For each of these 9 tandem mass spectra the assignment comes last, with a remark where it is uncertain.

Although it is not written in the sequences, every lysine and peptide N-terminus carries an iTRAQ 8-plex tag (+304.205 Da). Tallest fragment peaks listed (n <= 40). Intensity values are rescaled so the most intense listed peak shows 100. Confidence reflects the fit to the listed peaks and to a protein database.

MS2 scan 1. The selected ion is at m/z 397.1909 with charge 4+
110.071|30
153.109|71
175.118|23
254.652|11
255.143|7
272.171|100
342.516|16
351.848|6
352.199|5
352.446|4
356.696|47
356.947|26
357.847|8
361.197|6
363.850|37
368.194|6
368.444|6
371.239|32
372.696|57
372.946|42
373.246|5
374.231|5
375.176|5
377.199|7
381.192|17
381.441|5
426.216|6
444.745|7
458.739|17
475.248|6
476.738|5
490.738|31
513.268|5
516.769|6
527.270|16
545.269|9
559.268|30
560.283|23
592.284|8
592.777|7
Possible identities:
1. SM[Oxidation]SRS[Phospho]EHVPR, 0.50
2. S[Phospho]M[Oxidation]SRSEHVPR, 0.25
3. SM[Oxidation]S[Phospho]RSEHVPR, 0.20
Same sequence; the site is what is uncertain.
Protein's organism: Phaeodactylum tricornutum
Labelled peaks for the first candidate:
110.071 H immonium
175.118 y1
254.652 y4++
255.143 y2-NH3
272.171 y2
371.239 y3
372.696 parent-H3PO4++++
372.946 parent-H3PO4++++ 13C
381.192 parent-CH4SO++++
381.441 parent-CH4SO++++ 13C
426.216 b5-H3PO4++
475.248 y8-H3PO4++
490.738 b6-H3PO4++
559.268 b7-H3PO4++

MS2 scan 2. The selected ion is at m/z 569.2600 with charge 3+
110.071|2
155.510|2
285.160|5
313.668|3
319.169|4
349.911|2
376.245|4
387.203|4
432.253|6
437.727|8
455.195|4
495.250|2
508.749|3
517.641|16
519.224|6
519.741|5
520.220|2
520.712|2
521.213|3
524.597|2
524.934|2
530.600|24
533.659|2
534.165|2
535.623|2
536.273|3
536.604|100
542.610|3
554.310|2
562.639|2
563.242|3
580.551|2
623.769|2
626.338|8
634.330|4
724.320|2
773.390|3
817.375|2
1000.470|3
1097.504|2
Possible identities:
1. AS[Phospho]SSDTFGHLSGR, 0.30
2. ASSS[Phospho]DTFGHLSGR, 0.30
3. ASS[Phospho]SDTFGHLSGR, 0.25
Same sequence; the site is what is uncertain.
Protein's organism: Phaeodactylum tricornutum
Labelled peaks for the first candidate:
110.071 H immonium
285.160 y5++
313.668 y6++
319.169 y3
376.245 b1
387.203 y7++
432.253 y4
437.727 y8++
495.250 y9++
536.604 parent-H3PO4+++
626.338 y6
773.390 y7

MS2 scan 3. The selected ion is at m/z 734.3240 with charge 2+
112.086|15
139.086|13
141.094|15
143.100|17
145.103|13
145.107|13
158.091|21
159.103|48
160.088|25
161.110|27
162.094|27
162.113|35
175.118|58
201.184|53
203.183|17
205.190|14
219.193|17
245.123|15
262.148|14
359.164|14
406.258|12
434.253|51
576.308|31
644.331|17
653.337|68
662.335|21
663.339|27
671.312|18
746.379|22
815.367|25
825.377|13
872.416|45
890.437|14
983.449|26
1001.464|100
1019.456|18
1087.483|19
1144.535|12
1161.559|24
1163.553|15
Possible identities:
1. EGS[Phospho]M[Oxidation]SSLNSR, 0.95
Protein's organism: Phaeodactylum tricornutum
Labelled peaks:
112.086 R-NH3 immonium
158.091 y1-NH3
175.118 y1
245.123 y2-NH3
262.148 y2
359.164 y3-NH3
406.258 a1
434.253 b1
576.308 y5
663.339 y6
746.379 y7-CH4SO

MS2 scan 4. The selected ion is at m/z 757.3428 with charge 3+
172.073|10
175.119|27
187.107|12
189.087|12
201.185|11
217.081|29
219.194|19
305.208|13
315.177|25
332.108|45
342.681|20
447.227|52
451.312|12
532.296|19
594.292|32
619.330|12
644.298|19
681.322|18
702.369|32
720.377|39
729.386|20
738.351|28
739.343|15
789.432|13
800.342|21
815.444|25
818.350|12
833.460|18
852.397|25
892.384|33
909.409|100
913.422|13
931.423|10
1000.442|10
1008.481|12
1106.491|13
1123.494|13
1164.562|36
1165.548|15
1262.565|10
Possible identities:
1. TGS[Phospho]STISEDVGNGSFGGSAR, 0.70
2. T[Phospho]GSSTISEDVGNGSFGGSAR, 0.20
3. TGSS[Phospho]TISEDVGNGSFGGSAR, 0.05
Same sequence; the site is what is uncertain.
Protein's organism: Phaeodactylum tricornutum
Labelled peaks for the first candidate:
175.119 y1
189.087 internal-ST
217.081 internal-SE
305.208 tag ion
315.177 y3-H2O
332.108 internal-SED
447.227 y5
532.296 b3-H3PO4
594.292 y6
619.330 b4-H3PO4
681.322 y7
720.377 b5-H3PO4
738.351 y8
800.342 b5-H2O
818.350 b5
833.460 b6-H3PO4
852.397 y9
892.384 y10-NH3
909.409 y10
913.422 b6-H2O
931.423 b6
1000.442 b7-H2O
1008.481 y11
1106.491 y12-NH3
1123.494 y12
1164.562 b9-H3PO4
1262.565 b9

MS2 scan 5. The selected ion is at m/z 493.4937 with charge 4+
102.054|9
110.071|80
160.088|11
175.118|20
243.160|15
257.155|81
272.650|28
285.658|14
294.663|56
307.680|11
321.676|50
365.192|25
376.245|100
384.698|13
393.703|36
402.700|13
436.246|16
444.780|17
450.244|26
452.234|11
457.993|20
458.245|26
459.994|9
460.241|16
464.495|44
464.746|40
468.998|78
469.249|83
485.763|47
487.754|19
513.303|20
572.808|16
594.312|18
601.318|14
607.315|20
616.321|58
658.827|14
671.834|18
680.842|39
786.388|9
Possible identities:
1. AHESGLAVTDTS[Phospho]SRR, 0.40
2. AHESGLAVTDTSS[Phospho]RR, 0.35
3. AHESGLAVTDT[Phospho]SSRR, 0.20
Same sequence; the site is what is uncertain.
Protein's organism: Phaeodactylum tricornutum
Labelled peaks for the first candidate:
102.054 E immonium
110.071 H immonium
175.118 y1
257.155 b2++
294.663 y5-H3PO4++
321.676 b3++
365.192 b4++
376.245 b1
384.698 b5-H2O++
393.703 b5++
402.700 y7-H3PO4++
450.244 b6++
452.234 y8-H3PO4++
468.998 parent-H3PO4++++
469.249 parent-H3PO4++++ 13C
485.763 b7++
487.754 y9-H3PO4++
513.303 b2
572.808 y11-H3PO4++
616.321 y12-H3PO4++
680.842 y13-H3PO4++

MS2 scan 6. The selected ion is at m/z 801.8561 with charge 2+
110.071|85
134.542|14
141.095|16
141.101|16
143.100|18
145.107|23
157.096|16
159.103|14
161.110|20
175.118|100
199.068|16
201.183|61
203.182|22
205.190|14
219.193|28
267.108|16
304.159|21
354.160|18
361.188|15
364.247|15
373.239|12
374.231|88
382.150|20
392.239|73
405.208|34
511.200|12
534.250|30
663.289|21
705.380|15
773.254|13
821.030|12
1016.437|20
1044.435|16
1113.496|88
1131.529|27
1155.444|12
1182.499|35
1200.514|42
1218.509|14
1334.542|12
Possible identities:
1. SPS[Phospho]FHEETER, 0.98
Protein's organism: Phaeodactylum tricornutum
Labelled peaks:
110.071 H immonium
175.118 y1
267.108 internal-HE
304.159 y2
364.247 a1
392.239 b1
405.208 y3
534.250 y4
663.289 y5
705.380 b4-H3PO4
1016.437 y8-H3PO4
1113.496 y9-H3PO4

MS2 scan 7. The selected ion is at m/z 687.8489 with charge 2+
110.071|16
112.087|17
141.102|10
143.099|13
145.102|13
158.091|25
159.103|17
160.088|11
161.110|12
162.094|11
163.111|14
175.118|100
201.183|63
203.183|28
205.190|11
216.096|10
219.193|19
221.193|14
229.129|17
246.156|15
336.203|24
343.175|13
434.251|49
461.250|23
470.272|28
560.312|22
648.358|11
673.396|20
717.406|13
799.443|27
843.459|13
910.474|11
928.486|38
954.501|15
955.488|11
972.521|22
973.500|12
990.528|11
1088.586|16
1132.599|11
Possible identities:
1. ETS[Phospho]LVTNAR, 0.85
2. ET[Phospho]SLVTNAR, 0.15
Same sequence; the site is what is uncertain.
Protein's organism: Phaeodactylum tricornutum
Labelled peaks for the first candidate:
112.087 R-NH3 immonium
158.091 y1-NH3
175.118 y1
229.129 y2-NH3
246.156 y2
343.175 y3-NH3
434.251 b1
461.250 y4
560.312 y5
673.396 y6
717.406 b4-H3PO4
843.459 y8-H3PO4

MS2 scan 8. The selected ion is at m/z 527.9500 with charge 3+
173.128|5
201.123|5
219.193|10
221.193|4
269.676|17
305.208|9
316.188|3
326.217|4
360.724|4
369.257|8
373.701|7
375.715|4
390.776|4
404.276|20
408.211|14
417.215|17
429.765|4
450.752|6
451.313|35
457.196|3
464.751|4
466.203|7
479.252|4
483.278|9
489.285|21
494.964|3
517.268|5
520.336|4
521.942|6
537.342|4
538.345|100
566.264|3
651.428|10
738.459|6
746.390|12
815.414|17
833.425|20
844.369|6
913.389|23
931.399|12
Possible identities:
1. VGS[Phospho]TDSLSK, 0.75
2. VGST[Phospho]DSLSK, 0.25
Same sequence; the site is what is uncertain.
Protein's organism: Phaeodactylum tricornutum
Labelled peaks for the first candidate:
173.128 internal-SL-CO
201.123 internal-SL
269.676 y2++
305.208 tag ion
326.217 y3++
360.724 y4-H2O++
404.276 b1
451.313 y1
520.336 y2-H2O
521.942 parent-H2O+++
538.345 y2
651.428 y3
738.459 y4
746.390 b5-H3PO4
833.425 b6-H3PO4
844.369 b5
913.389 b6-H2O
931.399 b6

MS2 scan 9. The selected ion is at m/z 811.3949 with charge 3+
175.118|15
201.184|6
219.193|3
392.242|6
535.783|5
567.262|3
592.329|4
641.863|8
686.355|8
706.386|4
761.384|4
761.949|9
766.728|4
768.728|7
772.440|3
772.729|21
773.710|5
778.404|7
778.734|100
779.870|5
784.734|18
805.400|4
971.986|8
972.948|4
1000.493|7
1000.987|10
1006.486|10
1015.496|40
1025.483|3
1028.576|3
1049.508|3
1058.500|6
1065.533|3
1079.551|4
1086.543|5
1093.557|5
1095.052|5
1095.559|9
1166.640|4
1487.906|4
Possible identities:
1. SGGS[Phospho]SSSSEVLVERPSANAAR, 0.20
2. SGGSS[Phospho]SSSEVLVERPSANAAR, 0.20
3. SGGSSS[Phospho]SSEVLVERPSANAAR, 0.15
4. SGGSSSS[Phospho]SEVLVERPSANAAR, 0.15
Same sequence; the site is what is uncertain.
Labelled peaks for the first candidate:
175.118 y1
392.242 b1
535.783 y10++
592.329 y11++
641.863 y12++
686.355 y7
706.386 y13++
778.734 parent-H3PO4+++
805.400 parent-H2O+++
971.986 y20-H3PO4++
1058.500 b18++
1166.640 y11-NH3

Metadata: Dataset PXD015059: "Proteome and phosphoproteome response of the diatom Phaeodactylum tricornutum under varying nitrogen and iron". The sample analysed here came from Phaeodactylum tricornutum. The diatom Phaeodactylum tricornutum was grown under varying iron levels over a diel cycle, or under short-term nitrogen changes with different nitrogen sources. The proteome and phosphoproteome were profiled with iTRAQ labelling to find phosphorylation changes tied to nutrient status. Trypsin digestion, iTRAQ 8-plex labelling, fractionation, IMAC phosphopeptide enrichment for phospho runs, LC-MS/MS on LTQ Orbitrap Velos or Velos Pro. Proteolytic enzyme: trypsin. Recorded on LTQ Orbitrap Velos.